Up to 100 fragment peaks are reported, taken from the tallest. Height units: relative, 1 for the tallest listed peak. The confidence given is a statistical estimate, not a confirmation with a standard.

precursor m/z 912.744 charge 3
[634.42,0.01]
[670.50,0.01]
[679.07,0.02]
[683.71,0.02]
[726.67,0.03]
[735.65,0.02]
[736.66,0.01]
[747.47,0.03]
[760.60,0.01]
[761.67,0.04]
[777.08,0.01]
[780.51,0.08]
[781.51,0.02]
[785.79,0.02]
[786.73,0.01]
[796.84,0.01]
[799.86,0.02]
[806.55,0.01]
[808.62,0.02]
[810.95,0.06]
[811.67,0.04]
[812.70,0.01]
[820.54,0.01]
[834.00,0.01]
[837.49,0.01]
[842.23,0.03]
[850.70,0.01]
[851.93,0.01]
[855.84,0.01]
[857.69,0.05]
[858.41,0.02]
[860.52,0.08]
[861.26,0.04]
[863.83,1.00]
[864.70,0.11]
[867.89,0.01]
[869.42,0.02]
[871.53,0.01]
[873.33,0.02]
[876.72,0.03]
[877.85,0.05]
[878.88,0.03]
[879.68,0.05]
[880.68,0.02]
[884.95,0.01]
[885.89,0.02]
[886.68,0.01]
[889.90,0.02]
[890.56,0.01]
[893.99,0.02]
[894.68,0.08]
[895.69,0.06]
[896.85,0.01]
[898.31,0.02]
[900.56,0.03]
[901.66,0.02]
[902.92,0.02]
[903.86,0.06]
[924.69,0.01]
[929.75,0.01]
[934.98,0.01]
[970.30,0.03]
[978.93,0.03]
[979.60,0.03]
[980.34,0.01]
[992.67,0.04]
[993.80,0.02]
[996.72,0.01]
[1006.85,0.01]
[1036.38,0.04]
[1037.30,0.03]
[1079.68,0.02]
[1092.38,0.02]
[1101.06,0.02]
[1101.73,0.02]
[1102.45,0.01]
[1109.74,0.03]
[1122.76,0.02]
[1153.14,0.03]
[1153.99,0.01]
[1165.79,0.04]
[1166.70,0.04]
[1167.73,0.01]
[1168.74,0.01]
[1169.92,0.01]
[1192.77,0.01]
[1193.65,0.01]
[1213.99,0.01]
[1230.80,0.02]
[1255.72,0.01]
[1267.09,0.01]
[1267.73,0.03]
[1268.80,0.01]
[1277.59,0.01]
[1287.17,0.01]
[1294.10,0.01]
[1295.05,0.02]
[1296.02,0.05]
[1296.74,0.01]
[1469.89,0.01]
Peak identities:
780.51  y6
879.68  y7 +V
992.67  y8 +L
1166.70  y9 +C[+71.0371]
1267.73  y10 +T
808.62  b8
1165.79  b21²⁺
863.83  y14-H2O²⁺ or b16-H2O²⁺
781.51  y6 13C
880.68  y7 13C
993.80  y8 13C
1167.73  y9 13C
1268.80  y10 13C
Sequence: ADVQAHGEGQEFSITC[+71.0371]LVDEEEMK
Confidence: probable
Modifications: propionamide on C16; Chemical formula: C114H178N30O44S2; Monoisotopic mass: 2735.2055 Da; Matched intensity: 41%; Bonds covered: 7 of 23; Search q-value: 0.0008; From protein: Inter-alpha-trypsin inhibitor heavy chain H1 (ITIH1, P19827); Measured neutral mass: 2735.210 Da

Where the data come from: organism=Homo sapiens. Experimental condition: material: carotid atherosclerotic plaque tissue; clinical group: carotid atherosclerosis; method: SDS-PAGE in-gel tryptic digest, label-free LC-MS/MS; fraction: gel band 4. The proteins were cleaved with trypsin. Fragmentation mode: CID. Expect fragment mass errors of up to 0.5 m/z.